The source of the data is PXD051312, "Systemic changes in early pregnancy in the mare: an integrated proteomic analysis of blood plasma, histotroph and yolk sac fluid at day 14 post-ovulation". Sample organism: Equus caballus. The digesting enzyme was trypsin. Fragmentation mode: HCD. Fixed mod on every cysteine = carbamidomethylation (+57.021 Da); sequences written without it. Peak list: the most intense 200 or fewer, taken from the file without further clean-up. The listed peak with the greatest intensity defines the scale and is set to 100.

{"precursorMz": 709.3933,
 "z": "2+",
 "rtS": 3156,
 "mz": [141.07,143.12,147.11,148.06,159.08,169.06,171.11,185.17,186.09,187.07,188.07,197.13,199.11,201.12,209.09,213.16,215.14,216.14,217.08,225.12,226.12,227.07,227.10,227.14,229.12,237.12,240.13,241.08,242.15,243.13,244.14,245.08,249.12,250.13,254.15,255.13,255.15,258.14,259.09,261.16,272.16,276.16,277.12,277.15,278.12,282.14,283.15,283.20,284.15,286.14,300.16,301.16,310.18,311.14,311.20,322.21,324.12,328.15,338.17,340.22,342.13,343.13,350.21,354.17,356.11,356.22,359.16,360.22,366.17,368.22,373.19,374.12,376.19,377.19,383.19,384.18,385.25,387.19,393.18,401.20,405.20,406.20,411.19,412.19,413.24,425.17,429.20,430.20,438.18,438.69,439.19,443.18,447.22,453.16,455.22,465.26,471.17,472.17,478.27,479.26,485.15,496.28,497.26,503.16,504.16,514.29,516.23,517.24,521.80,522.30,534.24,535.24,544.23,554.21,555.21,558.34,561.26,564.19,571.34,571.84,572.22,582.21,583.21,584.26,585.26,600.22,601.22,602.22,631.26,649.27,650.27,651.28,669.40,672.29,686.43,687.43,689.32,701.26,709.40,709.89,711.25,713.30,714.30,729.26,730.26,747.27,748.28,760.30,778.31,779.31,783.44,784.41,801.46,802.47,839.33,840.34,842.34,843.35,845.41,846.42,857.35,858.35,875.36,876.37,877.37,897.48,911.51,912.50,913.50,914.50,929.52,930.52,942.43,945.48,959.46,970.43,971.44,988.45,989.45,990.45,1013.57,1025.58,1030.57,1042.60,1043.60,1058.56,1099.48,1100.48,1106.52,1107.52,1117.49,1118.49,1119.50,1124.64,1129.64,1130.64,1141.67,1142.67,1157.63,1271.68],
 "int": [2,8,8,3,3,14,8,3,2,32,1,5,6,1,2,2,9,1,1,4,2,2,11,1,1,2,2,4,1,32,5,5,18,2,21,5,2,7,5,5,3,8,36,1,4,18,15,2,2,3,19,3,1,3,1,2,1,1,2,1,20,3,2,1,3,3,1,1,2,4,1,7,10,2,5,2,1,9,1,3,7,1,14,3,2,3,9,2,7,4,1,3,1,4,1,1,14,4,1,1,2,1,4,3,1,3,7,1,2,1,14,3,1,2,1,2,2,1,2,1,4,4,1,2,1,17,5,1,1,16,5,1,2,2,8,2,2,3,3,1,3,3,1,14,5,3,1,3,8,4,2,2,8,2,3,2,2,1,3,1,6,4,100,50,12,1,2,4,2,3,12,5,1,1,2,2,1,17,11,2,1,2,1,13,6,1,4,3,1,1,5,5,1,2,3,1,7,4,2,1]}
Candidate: FEVLQDGRLVNK
How sure: 99%
PTMs: none
Share of listed intensity explained: 18%
Bond coverage: 9 of 11
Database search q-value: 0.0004
Taxon: Equus caballus
What each peak is: 147.11 y1; 249.12 a2; 250.13 a2 isotope; 261.16 y2; 277.12 b2; 278.12 b2 isotope; 360.22 y3; 376.19 b3; 377.19 b3 isotope; 465.26 y8++; 521.80 y9++; 522.30 y9++ isotope; 571.34 y10++; 571.84 y10++ isotope; 686.43 y6; 687.43 y6 isotope; 709.40 prec++; 801.46 y7; 802.47 y7 isotope; 911.51 y8-H2O; 912.50 y8-NH3; 913.50 y8-NH3 isotope; 929.52 y8; 930.52 y8 isotope; 945.48 b8; 1025.58 y9-NH3; 1030.57 a9; 1042.60 y9; 1043.60 y9 isotope; 1058.56 b9; 1124.64 y10-NH3; 1129.64 a10; 1130.64 a10 isotope; 1141.67 y10; 1142.67 y10 isotope; 1157.63 b10; 1271.68 b11
Likely co-fragmented peptide: EGLELPEDEEEK, charge 2, m/z 708.82; its peaks: 187.07 b2; 276.16 y2; 300.16 b3; 405.20 y3; 429.20 b4; 534.24 y4; 649.27 y5; 778.31 y6; 875.36 y7; 988.45 y8; 1117.49 y9